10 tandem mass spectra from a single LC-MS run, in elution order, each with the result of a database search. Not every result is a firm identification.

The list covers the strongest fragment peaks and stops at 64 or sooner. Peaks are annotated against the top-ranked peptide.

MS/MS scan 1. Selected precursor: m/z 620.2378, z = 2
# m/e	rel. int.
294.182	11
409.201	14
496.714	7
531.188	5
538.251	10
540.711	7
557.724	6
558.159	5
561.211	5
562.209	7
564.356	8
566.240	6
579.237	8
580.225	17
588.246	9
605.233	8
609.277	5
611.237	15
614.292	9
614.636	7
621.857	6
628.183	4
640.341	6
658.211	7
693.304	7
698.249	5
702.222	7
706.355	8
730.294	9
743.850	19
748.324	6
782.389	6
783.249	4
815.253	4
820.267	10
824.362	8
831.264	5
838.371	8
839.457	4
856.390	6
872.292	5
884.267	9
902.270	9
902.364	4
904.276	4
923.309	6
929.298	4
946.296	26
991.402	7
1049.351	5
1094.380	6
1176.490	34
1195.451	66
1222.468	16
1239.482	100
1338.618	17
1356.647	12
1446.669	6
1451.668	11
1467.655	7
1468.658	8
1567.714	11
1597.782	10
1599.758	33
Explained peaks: 294.182 is y2, 409.201 is y3, 561.211 is y9-NH3++, 562.209 is y4, 588.246 is prec-CH4SO++, 611.237 is prec-H2O++, 730.294 is y6-H2O, 748.324 is y6, 831.264 is b7, 946.296 is b8, 991.402 is y8, 1239.482 is prec
Proposed peptides: {"TM[Oxidation]QDSVEDFK with an aluminium ion in place of three protons (+23.958 Da); the site is not settled": "35%"}
Observed mass: 1238.461 Da

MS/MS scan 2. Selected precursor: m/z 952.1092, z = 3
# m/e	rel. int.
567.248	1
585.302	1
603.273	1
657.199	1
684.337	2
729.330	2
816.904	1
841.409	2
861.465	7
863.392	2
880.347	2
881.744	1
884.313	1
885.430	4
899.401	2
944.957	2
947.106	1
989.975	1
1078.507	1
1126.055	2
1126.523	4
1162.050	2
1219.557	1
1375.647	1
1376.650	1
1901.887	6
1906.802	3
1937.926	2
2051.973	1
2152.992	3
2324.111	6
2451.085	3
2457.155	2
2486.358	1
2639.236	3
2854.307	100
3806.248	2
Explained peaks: 603.273 is b6, 684.337 is b7-H2O, 729.330 is y13++, 841.409 is y15-H2O++, 989.975 is b20++, 1126.523 is y21++, 1162.050 is y22++, 1375.647 is y26-NH3++, 1937.926 is y17, 2051.973 is y19, 2152.992 is y20, 2639.236 is y25
Proposed peptides: {"SQTSQAVTGGHTQ[Deamidated]IQAGSHTETVEQDR": "65%", "SQTSQAVTGGHTQIQ[Deamidated]AGSHTETVEQDR": "10%"}
Too few site-determining ions to place the modification firmly.
Observed mass: 2853.306 Da

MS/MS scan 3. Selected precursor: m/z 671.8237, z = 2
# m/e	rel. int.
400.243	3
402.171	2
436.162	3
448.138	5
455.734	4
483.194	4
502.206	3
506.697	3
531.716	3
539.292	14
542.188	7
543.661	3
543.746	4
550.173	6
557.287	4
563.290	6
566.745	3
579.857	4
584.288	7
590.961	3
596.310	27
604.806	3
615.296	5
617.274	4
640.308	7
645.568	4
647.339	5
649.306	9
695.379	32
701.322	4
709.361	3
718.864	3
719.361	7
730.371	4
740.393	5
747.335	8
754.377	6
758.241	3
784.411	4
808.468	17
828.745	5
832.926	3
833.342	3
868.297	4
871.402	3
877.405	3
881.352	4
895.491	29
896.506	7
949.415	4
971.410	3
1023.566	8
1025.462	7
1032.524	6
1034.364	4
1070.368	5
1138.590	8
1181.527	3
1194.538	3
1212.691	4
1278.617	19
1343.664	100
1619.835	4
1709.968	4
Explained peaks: 539.292 is y5, 596.310 is y6, 695.379 is y7, 747.335 is b8, 808.468 is y8, 895.491 is y9, 1023.566 is y11, 1138.590 is y12
Proposed peptides: {"GM[Oxidation]DGASIVGPP[Oxidation]GPR": "65%"}
Observed mass: 1341.633 Da

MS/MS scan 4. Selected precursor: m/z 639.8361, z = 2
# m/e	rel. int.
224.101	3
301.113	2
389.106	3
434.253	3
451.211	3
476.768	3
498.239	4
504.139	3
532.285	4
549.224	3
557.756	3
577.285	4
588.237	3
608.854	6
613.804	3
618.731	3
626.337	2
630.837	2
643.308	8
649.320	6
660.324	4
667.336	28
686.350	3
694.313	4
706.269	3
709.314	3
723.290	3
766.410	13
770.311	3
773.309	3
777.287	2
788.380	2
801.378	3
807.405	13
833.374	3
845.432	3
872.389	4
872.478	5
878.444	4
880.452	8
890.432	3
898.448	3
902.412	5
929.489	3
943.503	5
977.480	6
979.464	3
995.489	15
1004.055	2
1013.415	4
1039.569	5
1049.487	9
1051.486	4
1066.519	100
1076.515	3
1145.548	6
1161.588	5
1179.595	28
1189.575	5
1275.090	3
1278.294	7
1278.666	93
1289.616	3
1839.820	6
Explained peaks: -
Proposed peptides: unassigned
Observed mass: 1277.658 Da

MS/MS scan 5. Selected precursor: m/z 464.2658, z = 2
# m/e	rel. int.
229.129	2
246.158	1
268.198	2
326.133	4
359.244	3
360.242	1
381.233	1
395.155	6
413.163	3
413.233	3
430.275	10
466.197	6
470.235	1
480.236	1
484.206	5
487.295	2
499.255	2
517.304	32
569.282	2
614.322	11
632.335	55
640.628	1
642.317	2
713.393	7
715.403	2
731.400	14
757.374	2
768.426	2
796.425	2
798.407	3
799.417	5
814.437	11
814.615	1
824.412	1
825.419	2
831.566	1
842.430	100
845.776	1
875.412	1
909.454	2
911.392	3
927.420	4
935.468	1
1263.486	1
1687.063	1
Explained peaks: 229.129 is y2-NH3, 246.158 is y2, 268.198 is a3, 359.244 is y3, 430.275 is y4, 480.236 is b5-H2O, 517.304 is y5, 569.282 is b6, 614.322 is y6-H2O, 632.335 is y6, 713.393 is y7-H2O, 731.400 is y7, 796.425 is y8-H2O, 814.437 is y8
Proposed peptides: {"LT[Dehydrated]VDSAIAR": "90%"}
Monoisotopic mass: 926.5185 Da
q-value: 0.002
Species: Homo sapiens
Observed mass: 926.517 Da

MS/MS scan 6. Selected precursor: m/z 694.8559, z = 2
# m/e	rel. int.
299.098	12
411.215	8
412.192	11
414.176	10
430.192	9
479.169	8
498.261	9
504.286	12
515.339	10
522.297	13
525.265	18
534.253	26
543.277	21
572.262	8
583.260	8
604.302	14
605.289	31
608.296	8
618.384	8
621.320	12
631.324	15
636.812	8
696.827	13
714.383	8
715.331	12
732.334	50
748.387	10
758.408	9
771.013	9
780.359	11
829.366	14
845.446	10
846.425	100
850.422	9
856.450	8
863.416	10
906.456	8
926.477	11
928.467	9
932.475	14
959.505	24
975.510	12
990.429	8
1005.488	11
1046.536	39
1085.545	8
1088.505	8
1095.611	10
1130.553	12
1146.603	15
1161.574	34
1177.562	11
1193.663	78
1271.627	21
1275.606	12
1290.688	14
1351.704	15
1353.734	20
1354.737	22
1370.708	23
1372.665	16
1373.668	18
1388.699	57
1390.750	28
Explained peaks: 430.192 is b4, 525.265 is b5-H2O, 534.253 is y4, 543.277 is b5, 605.289 is y5, 715.331 is y6-H2O, 846.425 is y7, 959.505 is y8, 1046.536 is y9, 1085.545 is b10, 1161.574 is y10, 1275.606 is y11, 1388.699 is prec
Proposed peptides: {"LNDSILQATEQ[Deamidated]R": "90%", "LNDSILQ[Deamidated]ATEQR": "5%"}
Too few site-determining ions to place the modification firmly.
Monoisotopic mass: 1387.6943 Da
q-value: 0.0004
Species: Homo sapiens
Observed mass: 1387.697 Da

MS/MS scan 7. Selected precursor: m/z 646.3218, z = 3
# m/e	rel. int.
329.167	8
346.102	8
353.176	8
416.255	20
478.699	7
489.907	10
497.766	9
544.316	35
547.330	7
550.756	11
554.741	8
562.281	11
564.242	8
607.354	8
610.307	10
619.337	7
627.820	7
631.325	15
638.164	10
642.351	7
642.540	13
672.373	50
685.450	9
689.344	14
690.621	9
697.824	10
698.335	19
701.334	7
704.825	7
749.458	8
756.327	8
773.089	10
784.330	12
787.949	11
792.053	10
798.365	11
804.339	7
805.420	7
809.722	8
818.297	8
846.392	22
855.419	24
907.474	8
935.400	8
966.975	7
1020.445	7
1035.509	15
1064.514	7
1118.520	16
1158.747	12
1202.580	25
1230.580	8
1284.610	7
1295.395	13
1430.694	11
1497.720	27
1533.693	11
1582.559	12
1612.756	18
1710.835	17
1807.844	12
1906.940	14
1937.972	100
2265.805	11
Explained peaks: 416.255 is y3, 544.316 is y4, 550.756 is b10-H2O++, 619.337 is b6-NH3, 672.373 is y5, 749.458 is b7, 798.365 is y13-NH3++, 846.392 is y14-H2O++, 855.419 is y14++, 1035.509 is y8, 1118.520 is b10, 1497.720 is y12, 1612.756 is y13
Proposed peptides: {"KVPDPVLEESFQQLQR, carrying an aluminium ion in place of three protons (+23.958 Da) at an undetermined site": "90%"}
Species: Homo sapiens
Observed mass: 1935.944 Da

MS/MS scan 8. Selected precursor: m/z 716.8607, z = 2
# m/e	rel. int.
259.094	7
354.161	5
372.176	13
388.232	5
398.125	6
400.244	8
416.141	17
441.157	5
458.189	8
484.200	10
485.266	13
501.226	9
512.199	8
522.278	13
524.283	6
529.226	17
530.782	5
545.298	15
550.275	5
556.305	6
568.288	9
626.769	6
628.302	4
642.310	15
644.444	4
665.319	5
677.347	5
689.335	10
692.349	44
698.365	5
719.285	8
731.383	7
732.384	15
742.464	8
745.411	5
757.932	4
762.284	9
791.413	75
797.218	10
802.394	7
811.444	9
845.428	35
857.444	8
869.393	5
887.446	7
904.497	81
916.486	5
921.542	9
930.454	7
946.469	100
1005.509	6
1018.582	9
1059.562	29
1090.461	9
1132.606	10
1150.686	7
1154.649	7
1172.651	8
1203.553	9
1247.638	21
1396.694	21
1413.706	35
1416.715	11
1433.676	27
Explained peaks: 388.232 is y3, 398.125 is b4-H2O, 416.141 is b4, 458.189 is internal-NDDI, 512.199 is b5-NH3, 529.226 is b5, 642.310 is b6, 692.349 is y5, 791.413 is y6, 904.497 is y7, 1132.606 is y9, 1247.638 is y10
Proposed peptides: {"ANDDIIVNW[Trp->Kynurenin]VNR": "85%"}
Monoisotopic mass: 1431.7106 Da
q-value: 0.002
Species: Homo sapiens
Observed mass: 1431.707 Da

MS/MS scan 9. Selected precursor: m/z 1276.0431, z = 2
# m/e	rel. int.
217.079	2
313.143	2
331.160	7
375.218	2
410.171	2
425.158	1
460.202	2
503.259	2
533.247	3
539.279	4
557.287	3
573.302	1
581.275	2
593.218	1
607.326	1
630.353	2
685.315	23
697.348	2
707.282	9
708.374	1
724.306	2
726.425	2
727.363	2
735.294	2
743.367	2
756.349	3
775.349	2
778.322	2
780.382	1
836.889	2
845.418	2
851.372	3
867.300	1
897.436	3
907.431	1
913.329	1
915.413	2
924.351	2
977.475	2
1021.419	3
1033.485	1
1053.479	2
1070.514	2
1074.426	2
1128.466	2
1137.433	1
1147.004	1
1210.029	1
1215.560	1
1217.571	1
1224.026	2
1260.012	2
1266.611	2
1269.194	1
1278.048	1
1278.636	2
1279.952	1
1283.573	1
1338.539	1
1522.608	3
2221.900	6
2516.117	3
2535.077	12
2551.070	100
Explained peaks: 217.079 is y2-NH3, 331.160 is y3, 460.202 is y4, 539.279 is b5-H2O, 557.287 is b5, 685.315 is y6, 743.367 is b6, 756.349 is y7, 897.436 is b8-H2O, 1021.419 is y10, 1215.560 is b11, 2551.070 is prec
Proposed peptides: {"DNLTLWTADNAGEEGGEAPQEPQS and a sodium ion in place of a proton (+21.982 Da), position not fixed by the fragments": "40%"}
Observed mass: 2550.072 Da

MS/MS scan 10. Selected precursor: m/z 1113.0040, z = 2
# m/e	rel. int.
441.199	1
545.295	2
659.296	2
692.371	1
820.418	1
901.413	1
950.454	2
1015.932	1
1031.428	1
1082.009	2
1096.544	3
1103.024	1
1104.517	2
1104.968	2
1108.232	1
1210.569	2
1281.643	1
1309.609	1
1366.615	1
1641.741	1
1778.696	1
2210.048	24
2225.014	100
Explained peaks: 441.199 is b4, 545.295 is y4, 692.371 is y5, 820.418 is y6, 1096.544 is y8, 1104.517 is prec-NH3++, 1210.569 is y9, 1281.643 is y10, 2225.014 is prec
Proposed peptides: {"PVEDGIM[Oxidation]DAANFEQFLQER": "90%"}
Monoisotopic mass: 2224.0106 Da
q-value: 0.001
Species: Homo sapiens
Observed mass: 2223.993 Da

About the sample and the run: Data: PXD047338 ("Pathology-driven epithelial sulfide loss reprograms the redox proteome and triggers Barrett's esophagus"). Origin (species): Homo sapiens. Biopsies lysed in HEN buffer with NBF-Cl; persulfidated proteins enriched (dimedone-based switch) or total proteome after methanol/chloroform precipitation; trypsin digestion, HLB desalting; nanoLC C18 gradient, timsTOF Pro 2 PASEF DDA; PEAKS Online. Recorded for this sample: material: esophageal biopsy. The protease here was trypsin. The mass spectrometer was timsTOF Pro 2.